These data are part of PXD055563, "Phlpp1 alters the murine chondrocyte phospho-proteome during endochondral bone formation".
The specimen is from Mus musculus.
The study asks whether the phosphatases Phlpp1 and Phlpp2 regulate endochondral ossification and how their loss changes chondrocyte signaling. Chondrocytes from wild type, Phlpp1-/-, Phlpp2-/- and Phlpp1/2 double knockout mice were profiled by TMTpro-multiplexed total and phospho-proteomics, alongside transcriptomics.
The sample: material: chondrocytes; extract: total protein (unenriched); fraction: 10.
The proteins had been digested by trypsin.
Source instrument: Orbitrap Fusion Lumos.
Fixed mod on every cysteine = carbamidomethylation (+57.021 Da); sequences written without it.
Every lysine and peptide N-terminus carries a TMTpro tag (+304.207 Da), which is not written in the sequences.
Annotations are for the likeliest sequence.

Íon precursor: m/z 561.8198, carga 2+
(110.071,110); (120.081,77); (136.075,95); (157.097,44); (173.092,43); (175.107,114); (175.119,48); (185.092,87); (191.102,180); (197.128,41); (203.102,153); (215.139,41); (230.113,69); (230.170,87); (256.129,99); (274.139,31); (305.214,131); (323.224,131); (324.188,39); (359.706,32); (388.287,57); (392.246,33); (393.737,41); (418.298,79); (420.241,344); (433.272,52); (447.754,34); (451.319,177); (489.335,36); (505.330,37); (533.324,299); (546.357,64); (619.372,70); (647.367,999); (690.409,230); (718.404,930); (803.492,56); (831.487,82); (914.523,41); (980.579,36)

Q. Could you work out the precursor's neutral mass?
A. 1121.625 Da, which is the difference m/z − 1.00728 multiplied by 2.

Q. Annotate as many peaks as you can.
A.
b3 647.367
b4 718.404
b1 420.241
b2 533.324
a4 690.409
y2 191.102
internal TT 203.102
whole tag 305.214
internal TT-CO 175.107
internal TT-H2O 185.092
b5 831.487
a3 619.372
a5 803.492
y2-H2O 173.092
internal IT-H2O 197.128
b6-H2O 914.523
internal IT 215.139
a2 505.330
a1 392.246
y3-H2O 274.139

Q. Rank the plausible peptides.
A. DLNAITTA - 99%

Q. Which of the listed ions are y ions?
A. y2.